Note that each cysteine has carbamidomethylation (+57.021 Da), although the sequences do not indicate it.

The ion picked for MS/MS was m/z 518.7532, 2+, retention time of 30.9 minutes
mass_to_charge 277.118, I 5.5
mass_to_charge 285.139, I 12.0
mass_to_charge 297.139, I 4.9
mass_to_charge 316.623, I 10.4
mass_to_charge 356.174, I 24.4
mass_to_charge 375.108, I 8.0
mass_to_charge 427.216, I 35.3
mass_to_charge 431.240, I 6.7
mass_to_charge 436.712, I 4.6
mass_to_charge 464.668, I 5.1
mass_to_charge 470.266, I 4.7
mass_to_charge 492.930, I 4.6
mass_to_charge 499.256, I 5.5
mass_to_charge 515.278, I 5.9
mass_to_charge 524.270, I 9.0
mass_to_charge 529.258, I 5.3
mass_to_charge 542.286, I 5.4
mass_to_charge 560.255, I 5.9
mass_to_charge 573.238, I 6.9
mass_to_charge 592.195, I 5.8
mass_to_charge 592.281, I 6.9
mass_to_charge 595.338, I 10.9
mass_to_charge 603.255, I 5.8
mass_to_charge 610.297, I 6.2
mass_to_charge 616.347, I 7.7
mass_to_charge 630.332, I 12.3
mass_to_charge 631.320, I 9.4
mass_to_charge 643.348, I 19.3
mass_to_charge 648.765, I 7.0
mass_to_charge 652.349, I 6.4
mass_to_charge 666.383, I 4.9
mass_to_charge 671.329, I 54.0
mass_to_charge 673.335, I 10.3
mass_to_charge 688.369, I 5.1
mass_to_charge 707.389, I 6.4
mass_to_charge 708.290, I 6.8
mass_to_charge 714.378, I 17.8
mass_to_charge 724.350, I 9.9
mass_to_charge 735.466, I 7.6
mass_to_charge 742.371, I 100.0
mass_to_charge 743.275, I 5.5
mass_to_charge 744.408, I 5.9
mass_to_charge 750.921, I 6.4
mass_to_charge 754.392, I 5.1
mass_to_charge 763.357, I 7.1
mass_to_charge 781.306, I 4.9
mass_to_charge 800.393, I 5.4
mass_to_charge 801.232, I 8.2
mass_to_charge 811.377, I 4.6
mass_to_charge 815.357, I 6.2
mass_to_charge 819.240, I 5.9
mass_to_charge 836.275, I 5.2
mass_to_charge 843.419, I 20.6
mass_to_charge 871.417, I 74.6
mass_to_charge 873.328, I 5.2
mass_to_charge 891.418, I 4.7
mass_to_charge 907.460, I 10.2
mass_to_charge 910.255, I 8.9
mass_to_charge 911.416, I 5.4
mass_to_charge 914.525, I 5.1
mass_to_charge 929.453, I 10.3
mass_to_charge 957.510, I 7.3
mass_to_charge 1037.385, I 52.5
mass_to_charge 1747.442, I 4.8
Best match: FHAAPFAEF, probability 0.99
Error: +10.1 ppm | Share of listed intensity explained: 49% | Bonds covered: 7 of 8 | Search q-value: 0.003 | Precursor neutral mass: 1035.492 Da | Stretches of unproven order: F1-H2
Ions assigned: y2-18 at 277.118 | b2 at 285.139 | b3 at 356.174 | b4 at 427.216 | b5 at 524.270 | y5-18 at 592.281 | y5 at 610.297 | b6 at 671.329 | a7 at 714.378 | b7-18 at 724.350 | b7 at 742.371 | a8 at 843.419 | b8 at 871.417

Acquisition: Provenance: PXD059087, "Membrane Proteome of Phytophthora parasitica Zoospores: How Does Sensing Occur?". Organism(s): Phytophthora nicotianae. The sample: material: zoospore flagella membrane fraction; time: zoospore stage; medium: V8 liquid medium, then 2% water agar for 7 days, zoospores released in water; extract: membrane-enriched (Mem-PER), SDS-PAGE gel band in-gel tryptic digest. Proteolytic enzyme: trypsin. Spectrometer: timsTOF Pro.